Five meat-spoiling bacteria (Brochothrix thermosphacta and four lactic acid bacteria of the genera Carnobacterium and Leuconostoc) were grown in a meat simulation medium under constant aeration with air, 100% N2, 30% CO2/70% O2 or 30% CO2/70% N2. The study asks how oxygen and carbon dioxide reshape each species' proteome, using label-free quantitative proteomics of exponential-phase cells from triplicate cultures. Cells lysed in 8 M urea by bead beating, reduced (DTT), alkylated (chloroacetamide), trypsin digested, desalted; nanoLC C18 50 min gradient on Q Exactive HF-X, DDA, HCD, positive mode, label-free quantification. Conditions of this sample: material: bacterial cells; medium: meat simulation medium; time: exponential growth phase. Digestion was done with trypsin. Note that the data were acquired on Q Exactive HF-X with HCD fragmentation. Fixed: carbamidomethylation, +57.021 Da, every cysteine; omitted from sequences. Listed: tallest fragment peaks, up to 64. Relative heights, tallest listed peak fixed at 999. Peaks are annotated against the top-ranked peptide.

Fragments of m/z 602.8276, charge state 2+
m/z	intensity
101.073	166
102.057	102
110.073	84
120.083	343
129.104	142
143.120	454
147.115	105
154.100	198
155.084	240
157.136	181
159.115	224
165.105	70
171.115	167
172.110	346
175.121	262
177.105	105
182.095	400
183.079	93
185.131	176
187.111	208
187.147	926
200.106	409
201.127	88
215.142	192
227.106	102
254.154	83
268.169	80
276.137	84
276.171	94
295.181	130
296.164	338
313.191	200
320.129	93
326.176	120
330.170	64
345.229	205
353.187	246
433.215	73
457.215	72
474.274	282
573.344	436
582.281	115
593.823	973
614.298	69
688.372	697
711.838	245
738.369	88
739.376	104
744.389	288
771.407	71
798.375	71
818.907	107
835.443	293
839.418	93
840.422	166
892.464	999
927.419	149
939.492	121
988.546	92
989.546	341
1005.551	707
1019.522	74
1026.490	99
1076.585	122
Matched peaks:
892.464 y8
593.823 precursor-H2O²⁺
1005.551 y9
688.372 y6
143.120 int LG-CO
573.344 y5
200.106 b2
182.095 b2-H2O
172.110 a2
120.083 immonium F
296.164 b3-NH3
835.443 y7
474.274 y4
175.121 y1
353.187 b4-NH3
345.229 y3
313.191 b3
157.136 int AL-CO
185.131 int AL
171.115 int LG
101.073 a1
295.181 b3-H2O
1076.585 y10
102.057 immonium E
320.129 int GFD
183.079 b2-NH3
433.215 int LGFD
614.298 b6-H2O
Likeliest peptide: QALGFDVEAVR
Confidence: confident, 99%
PTMs: none
Theoretical neutral mass: 1203.6248 Da
Mass error: +13.2 ppm
Bond coverage: 9 of 10
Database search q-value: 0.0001